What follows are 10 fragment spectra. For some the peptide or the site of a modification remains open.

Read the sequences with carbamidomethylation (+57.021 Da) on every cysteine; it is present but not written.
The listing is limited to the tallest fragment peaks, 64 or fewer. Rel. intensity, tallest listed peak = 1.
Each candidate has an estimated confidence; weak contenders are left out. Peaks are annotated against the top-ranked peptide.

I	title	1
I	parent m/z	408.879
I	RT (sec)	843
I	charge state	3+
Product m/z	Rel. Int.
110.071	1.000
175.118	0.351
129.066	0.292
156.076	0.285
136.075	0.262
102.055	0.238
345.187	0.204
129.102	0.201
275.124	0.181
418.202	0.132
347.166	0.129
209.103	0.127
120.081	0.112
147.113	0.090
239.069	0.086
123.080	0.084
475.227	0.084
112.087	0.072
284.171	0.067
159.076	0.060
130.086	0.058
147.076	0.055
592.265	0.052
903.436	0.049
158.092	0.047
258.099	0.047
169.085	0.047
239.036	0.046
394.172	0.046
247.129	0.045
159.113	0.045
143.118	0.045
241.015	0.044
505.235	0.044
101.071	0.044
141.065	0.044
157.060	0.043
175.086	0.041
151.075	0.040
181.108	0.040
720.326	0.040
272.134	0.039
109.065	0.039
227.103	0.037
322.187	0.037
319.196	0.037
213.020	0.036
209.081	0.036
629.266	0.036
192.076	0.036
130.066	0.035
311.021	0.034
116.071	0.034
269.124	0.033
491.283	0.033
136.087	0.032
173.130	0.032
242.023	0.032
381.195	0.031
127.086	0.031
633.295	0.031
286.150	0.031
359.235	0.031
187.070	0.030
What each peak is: 147.11 -> y1; 319.20 -> y3; 491.28 -> y5; 903.44 -> y9; 322.19 -> b3; 418.20 -> b8^2; 129.10 -> y1-H2O; 130.09 -> y1-NH3; 102.06 -> Imm-E; 110.07 -> Imm-H
ID: LAHPEGETATAK 65%

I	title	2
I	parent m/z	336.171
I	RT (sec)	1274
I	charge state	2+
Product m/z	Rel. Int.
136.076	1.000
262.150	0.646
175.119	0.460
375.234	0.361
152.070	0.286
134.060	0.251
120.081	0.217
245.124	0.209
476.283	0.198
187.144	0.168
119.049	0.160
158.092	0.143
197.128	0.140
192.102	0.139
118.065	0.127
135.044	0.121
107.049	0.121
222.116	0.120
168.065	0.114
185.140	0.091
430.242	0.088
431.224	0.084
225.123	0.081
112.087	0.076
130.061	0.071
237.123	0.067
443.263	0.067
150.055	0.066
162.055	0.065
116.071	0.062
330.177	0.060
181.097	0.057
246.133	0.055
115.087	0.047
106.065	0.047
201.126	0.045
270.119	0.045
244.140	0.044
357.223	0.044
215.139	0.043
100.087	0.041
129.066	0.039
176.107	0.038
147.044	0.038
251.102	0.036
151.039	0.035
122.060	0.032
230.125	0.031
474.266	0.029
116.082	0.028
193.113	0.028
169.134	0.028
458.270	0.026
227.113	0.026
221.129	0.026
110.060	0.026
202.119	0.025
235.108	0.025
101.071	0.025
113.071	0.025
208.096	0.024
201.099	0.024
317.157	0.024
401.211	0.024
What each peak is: no assignments
ID: no reliable match

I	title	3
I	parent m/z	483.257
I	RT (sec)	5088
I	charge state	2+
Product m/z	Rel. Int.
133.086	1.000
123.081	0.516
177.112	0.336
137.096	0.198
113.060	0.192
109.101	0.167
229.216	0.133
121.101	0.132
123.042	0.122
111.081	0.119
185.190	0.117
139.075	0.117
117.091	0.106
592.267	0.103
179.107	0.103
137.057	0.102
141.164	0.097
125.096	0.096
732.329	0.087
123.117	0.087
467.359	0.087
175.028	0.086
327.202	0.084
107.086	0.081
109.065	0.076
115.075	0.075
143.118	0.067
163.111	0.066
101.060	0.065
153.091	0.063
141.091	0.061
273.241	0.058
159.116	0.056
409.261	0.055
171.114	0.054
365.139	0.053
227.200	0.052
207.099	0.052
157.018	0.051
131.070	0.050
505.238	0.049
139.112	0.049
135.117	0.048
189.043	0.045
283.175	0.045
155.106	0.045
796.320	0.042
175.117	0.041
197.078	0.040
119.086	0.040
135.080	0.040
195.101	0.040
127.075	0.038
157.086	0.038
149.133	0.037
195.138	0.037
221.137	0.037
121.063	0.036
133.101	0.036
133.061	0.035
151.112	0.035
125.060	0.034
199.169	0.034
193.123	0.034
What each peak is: no assignments
ID: no reliable match

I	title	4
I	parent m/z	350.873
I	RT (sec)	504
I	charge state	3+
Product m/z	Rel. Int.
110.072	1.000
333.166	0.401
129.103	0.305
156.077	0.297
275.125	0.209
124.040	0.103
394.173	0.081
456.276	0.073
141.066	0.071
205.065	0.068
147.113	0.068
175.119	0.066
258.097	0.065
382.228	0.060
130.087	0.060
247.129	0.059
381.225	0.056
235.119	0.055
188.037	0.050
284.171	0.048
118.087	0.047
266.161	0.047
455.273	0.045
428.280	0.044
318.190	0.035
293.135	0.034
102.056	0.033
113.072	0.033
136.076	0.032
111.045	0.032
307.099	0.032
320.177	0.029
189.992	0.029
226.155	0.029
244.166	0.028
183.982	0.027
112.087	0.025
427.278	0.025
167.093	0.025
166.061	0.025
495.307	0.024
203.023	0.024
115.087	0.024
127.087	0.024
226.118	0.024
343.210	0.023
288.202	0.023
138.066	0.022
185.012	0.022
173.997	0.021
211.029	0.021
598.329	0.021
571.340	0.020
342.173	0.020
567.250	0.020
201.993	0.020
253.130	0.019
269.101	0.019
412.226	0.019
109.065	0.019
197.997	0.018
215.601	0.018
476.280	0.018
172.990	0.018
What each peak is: 147.11 -> y1; 284.17 -> y2; 598.33 -> y5; 412.23 -> y7^2; 476.28 -> y8^2; 129.10 -> y1-H2O; 130.09 -> y1-NH3; 266.16 -> y2-H2O; 110.07 -> Imm-H
ID: VKPQLNSHK 65%

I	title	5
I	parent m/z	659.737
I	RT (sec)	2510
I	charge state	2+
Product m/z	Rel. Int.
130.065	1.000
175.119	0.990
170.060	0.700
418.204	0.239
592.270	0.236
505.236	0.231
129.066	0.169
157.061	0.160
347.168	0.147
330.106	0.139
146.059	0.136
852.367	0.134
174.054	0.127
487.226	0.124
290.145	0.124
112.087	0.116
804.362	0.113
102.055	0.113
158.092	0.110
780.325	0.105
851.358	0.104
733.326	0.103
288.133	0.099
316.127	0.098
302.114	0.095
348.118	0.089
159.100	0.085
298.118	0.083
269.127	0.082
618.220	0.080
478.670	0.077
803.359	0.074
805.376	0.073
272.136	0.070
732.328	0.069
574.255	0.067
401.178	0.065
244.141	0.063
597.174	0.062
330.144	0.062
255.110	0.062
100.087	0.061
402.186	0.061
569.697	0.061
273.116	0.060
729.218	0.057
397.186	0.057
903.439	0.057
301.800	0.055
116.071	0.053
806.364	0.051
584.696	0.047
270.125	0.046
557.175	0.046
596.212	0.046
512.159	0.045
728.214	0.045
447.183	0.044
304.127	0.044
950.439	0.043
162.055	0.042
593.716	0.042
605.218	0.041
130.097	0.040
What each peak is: no assignments
ID: not identified

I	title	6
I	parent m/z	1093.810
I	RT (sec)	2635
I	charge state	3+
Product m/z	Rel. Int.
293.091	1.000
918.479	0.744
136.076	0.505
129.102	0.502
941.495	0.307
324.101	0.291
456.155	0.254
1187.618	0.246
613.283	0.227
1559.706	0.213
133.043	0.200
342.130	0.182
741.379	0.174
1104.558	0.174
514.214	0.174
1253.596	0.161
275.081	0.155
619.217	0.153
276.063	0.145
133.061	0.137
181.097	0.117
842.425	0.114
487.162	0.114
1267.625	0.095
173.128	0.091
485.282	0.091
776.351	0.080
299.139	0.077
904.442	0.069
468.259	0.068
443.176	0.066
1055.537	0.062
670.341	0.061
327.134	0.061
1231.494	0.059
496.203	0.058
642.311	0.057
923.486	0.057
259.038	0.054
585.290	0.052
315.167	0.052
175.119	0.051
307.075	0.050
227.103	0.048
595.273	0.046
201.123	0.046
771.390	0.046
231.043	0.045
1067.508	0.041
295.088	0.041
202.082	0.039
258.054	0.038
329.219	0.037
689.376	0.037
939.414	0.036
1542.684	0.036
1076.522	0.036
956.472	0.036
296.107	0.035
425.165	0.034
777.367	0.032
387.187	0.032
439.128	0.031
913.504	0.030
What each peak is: no assignments
ID: no confident match

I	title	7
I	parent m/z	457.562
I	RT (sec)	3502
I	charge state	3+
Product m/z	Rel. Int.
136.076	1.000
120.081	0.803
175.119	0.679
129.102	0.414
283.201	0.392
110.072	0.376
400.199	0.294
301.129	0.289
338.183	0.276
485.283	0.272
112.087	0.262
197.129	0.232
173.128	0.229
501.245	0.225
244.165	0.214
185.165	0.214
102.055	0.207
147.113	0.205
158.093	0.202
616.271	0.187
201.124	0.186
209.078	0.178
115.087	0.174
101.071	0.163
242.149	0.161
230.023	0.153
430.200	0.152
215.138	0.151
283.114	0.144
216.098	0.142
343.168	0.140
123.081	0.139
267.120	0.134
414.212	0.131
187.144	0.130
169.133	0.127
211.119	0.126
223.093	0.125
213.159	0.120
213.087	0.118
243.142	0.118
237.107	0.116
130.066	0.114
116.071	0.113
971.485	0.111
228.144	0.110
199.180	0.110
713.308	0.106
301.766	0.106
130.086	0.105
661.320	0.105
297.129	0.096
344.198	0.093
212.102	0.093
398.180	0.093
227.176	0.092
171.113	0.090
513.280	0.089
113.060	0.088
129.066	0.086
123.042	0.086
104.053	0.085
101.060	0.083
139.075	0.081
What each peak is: 175.12 -> y1; 338.18 -> y2; 501.25 -> y3; 616.27 -> y4; 971.49 -> y7; 400.20 -> b3; 513.28 -> b4; 158.09 -> y1-NH3; 485.28 -> a4; 414.21 -> int(YHL); 102.06 -> Imm-E; 110.07 -> Imm-H; 112.09 -> Imm-R-NH3; 136.08 -> Imm-Y
ID: VYHLLEDYYR 90%
Bonds covered: 6 of 9

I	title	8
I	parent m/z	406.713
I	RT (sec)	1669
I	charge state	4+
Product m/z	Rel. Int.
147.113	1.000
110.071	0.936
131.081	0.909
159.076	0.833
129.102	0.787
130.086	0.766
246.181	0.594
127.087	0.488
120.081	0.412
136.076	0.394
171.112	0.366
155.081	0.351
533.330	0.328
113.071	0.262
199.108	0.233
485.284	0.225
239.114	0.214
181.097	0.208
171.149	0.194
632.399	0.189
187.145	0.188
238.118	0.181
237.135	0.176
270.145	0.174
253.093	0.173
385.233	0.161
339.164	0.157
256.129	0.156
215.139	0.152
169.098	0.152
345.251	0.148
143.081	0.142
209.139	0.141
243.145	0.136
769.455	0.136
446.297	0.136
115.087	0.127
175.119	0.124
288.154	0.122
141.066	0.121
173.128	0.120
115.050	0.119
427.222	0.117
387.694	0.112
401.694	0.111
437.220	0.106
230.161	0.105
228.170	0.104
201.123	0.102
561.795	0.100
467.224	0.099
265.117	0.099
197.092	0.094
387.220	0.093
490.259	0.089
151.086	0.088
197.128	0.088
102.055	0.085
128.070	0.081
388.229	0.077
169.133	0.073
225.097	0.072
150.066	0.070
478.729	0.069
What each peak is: no assignments
ID: unknown

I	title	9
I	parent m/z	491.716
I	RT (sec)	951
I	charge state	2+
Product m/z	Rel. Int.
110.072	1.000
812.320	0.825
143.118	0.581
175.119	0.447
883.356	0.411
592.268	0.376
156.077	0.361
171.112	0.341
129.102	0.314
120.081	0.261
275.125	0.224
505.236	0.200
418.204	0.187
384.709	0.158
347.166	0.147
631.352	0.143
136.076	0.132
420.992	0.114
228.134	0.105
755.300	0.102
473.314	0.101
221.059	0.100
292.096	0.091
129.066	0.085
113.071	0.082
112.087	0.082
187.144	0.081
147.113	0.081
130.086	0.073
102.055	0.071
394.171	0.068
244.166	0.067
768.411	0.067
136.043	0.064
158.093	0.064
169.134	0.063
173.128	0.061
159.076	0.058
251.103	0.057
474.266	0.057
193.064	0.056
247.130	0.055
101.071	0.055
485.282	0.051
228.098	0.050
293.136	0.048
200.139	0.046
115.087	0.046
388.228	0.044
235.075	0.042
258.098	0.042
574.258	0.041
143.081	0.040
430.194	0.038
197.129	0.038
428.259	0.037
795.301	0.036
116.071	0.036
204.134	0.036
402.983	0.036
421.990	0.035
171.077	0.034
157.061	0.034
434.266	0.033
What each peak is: no assignments
ID: no confident match

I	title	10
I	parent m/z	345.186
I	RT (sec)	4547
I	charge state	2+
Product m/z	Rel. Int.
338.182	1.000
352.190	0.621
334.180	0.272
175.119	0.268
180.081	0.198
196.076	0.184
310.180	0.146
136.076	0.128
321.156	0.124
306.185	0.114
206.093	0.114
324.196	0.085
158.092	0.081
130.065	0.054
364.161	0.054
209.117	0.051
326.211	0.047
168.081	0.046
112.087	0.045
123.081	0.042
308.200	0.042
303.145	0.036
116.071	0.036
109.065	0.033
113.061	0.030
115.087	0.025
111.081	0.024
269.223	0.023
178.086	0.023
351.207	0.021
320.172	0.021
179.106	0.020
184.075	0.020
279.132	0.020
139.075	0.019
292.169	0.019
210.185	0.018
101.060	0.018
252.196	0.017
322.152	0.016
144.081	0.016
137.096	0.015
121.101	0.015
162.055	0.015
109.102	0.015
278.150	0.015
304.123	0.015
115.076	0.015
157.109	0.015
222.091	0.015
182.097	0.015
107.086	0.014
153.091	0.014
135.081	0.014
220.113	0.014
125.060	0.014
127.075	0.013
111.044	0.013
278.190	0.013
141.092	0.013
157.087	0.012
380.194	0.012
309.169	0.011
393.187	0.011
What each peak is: no assignments
ID: unassigned

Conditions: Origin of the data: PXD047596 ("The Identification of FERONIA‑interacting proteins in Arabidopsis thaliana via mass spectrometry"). The sample was prepared from Arabidopsis thaliana. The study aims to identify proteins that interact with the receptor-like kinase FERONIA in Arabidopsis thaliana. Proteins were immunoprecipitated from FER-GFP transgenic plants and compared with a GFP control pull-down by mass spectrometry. Immunoprecipitated proteins on beads denatured in GdmCl, filter-aided trypsin digestion, C18 StageTip desalting; nanoLC C18 90 min gradient, Orbitrap data-dependent top-20 HCD MS/MS. Proteins were cut into peptides with trypsin. Fragmentation: HCD; instrument: Q Exactive HF-X.